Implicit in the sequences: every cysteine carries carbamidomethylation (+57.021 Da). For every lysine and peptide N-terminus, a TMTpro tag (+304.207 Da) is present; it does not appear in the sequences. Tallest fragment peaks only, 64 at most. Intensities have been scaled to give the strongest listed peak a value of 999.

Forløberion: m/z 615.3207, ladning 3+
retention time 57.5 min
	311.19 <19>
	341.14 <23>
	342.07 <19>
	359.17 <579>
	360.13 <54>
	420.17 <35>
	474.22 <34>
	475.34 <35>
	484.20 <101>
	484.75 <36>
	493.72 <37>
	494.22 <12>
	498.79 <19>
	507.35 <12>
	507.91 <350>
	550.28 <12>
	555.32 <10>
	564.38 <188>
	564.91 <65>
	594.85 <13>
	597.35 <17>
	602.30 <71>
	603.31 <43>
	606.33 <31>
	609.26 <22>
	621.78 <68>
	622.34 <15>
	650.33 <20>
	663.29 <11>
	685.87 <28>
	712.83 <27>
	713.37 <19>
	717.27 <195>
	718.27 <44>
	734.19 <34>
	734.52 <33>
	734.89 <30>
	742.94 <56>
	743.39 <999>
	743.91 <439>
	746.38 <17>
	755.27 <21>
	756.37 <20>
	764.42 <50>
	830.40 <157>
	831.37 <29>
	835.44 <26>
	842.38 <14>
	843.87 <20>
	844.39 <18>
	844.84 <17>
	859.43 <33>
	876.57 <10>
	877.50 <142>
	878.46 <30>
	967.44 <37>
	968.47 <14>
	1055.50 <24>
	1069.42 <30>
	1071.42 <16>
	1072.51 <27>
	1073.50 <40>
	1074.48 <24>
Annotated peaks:
* 359.17 = y3
* 474.22 = y4
* 602.30 = y6
* 717.27 = y7
* 830.40 = y8
* 967.44 = y9
* 484.20 = y9^2
* 712.83 = y14^2
* 420.17 = b1
* 606.33 = b3
* 764.42 = b5
* 877.50 = b6
* 507.91 = b7^2
* 564.38 = b8^2
* 621.78 = b9^2
* 650.33 = b10^2
* 685.87 = b11^2
* 743.39 = b12^2
* 835.44 = b14^2
* 341.14 = y3-18
* 360.13 = y3 13C
* 718.27 = y7 13C
* 831.37 = y8 13C
* 878.46 = b6 13C
* 968.47 = y9 13C
Possible identities:
  DVSGTLHLDGADPSR - firm
Mods: only the fixed ones
Calculated mass: 1842.9396 Da
Bond coverage: 11 of 14
Protein match: Protein yceI (KY5_5706c, A0A291QGW5)
Position in protein: 62-76
Observed mass: 1842.940 Da
Residues the ladder does not order: V2-S3, G4-T5, P13-S14

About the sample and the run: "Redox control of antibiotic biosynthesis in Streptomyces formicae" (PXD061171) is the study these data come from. The sample comes from Streptomyces formicae. The protease used was trypsin. The instrument was Orbitrap Eclipse, and the fragmentation method was CID. The fragment scans are low resolution (about ±0.5 m/z).